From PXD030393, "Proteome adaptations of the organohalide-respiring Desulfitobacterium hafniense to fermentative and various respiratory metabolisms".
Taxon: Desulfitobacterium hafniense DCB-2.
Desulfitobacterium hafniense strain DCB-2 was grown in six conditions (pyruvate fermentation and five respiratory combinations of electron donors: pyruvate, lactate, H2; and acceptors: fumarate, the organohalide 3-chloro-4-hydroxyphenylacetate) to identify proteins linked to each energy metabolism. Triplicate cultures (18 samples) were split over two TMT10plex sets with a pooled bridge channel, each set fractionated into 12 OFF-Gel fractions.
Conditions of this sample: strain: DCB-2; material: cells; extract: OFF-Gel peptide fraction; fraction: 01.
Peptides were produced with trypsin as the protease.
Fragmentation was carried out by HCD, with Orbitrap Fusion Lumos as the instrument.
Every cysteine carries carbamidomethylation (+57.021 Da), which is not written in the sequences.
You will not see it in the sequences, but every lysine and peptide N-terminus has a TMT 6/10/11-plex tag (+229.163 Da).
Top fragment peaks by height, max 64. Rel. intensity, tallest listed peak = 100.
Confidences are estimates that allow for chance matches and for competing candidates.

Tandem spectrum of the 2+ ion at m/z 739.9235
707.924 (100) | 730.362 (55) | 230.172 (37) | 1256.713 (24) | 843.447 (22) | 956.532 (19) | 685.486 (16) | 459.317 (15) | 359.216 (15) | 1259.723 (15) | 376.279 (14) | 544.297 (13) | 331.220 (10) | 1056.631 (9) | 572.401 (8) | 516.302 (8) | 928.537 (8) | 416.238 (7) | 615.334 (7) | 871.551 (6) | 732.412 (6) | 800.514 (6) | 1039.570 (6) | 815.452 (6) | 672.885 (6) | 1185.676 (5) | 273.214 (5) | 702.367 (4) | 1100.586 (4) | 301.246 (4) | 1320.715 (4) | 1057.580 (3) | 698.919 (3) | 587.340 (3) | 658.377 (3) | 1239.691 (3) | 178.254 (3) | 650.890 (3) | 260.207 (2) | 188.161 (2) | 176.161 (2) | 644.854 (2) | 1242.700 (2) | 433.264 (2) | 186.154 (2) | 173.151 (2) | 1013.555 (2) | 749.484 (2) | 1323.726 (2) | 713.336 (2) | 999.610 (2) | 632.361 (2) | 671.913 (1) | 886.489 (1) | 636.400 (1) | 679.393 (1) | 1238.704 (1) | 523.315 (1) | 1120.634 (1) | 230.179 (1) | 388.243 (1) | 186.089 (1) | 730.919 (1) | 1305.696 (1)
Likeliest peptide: EGQADLLM[Oxidation]K (0.99)
Elemental formula: C58[13C]8H113N13[15N]2O20S
Theoretical neutral mass: 1477.8216 Da
Explained intensity: 77%
Bond coverage: 8 of 8
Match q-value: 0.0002
Protein: Phosphate butyryltransferase (Dhaf_3543, B8FQA0)
Observed mass: 1477.832 Da
Order not shown by the fragments: none
Labelled peaks:
y1+ +K 376.279
y2+ +M[Oxidation] 523.315
y3+ +L 636.400
y4+ +L 749.484
y8+ 1120.634
b1+ +E 359.216
b2+ +G 416.238
b3+ +Q 544.297
b4+ +A 615.334
b5+ +D 730.362
b6+ +L 843.447
b7+ +L 956.532
y2-CH4SO+ 459.317
y3-CH4SO+ 572.401
y4-CH4SO+ 685.486
y5-CH4SO+ 800.514
y6-CH4SO+ 871.551
y7-CH4SO+ 999.610
y8-CH4SO+ 1056.631
b5-NH3+ 713.336
b8-CH4SO+ 1039.570
a1+ 331.220
a2+ 388.243
a3+ 516.302
a4+ 587.340
a5+ 702.367
a6+ 815.452
a7+ 928.537
prec-CH4SO++ 707.924
prec-H2O++ 730.919
intact tag 230.172